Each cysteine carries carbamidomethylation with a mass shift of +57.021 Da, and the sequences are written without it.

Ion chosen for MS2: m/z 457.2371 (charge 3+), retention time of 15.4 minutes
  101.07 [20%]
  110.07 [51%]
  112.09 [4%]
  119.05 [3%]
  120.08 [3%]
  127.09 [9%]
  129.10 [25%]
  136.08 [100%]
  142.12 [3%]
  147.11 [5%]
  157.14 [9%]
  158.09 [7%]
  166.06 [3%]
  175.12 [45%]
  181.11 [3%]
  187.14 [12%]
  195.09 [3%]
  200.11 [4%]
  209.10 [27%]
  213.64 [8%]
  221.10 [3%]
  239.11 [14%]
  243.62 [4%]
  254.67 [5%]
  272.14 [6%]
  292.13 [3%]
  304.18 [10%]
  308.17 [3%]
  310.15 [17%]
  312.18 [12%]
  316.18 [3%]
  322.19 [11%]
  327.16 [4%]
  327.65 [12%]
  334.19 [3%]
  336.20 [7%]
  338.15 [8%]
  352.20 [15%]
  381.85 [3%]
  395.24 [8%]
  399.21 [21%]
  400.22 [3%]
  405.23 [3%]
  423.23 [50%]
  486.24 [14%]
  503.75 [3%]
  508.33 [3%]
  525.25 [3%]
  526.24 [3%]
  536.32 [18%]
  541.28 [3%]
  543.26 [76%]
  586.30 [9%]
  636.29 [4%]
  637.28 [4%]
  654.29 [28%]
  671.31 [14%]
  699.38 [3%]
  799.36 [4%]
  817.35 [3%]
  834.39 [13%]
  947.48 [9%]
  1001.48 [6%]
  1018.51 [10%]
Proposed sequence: ITHAIYQGSSHR - almost certain
Modified residues: none | Formula: C59H92N20O18 | Theoretical neutral mass: 1368.6898 Da | Share of listed intensity explained: 82% | Bond coverage: 9 of 11 | Source protein: Sushi, von Willebrand factor type A, EGF and pentraxin domain-containing protein 1 (DPMN_082738, A0A9D3Y9T2) | Taxon: Dreissena polymorpha | Measured neutral mass: 1368.689 Da | Residues the ladder does not order: I1-H3
Peak assignments:
  101.07 [20%] [imm. Q]
  110.07 [51%] [imm. H]
  112.09 [4%] [imm. R-NH3]
  119.05 [3%] [?]
  120.08 [3%] [?]
  127.09 [9%] [?]
  129.10 [25%] [?]
  136.08 [100%] [imm. Y]
  142.12 [3%] [?]
  147.11 [5%] [?]
  157.14 [9%] [?]
  158.09 [7%] [y1-NH3+]
  166.06 [3%] [?]
  175.12 [45%] [y1+]
  181.11 [3%] [internal HA-CO]
  187.14 [12%] [a2+]
  195.09 [3%] [?]
  200.11 [4%] [y3++]
  209.10 [27%] [internal HA]
  213.64 [8%] [?]
  221.10 [3%] [internal TH-H2O]
  239.11 [14%] [internal TH]
  243.62 [4%] [y4++]
  254.67 [5%] [?]
  272.14 [6%] [y5++]
  292.13 [3%] [?]
  304.18 [10%] [?]
  308.17 [3%] [?]
  310.15 [17%] [internal THA]
  312.18 [12%] [y2+]
  316.18 [3%] [?]
  322.19 [11%] [internal HAI]
  327.16 [4%] [y6-H2O++]
  327.65 [12%] [y6-NH3++]
  334.19 [3%] [b3-H2O+]
  336.20 [7%] [?]
  338.15 [8%] [?]
  352.20 [15%] [b3+]
  381.85 [3%] [?]
  395.24 [8%] [a4+]
  399.21 [21%] [y3+]
  400.22 [3%] [?]
  405.23 [3%] [b4-H2O+]
  423.23 [50%] [b4+]
  486.24 [14%] [y4+]
  503.75 [3%] [?]
  508.33 [3%] [a5+]
  525.25 [3%] [y5-H2O+]
  526.24 [3%] [y5-NH3+]
  536.32 [18%] [b5+]
  541.28 [3%] [?]
  543.26 [76%] [y5+]
  586.30 [9%] [?]
  636.29 [4%] [?]
  637.28 [4%] [?]
  654.29 [28%] [y6-NH3+]
  671.31 [14%] [y6+]
  699.38 [3%] [b6+]
  799.36 [4%] [?]
  817.35 [3%] [y7-NH3+]
  834.39 [13%] [y7+]
  947.48 [9%] [y8+]
  1001.48 [6%] [y9-NH3+]
  1018.51 [10%] [y9+]

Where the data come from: The sample was taken from Dreissena polymorpha. For digestion, trypsin was used. Mass spectrometer used: Q Exactive.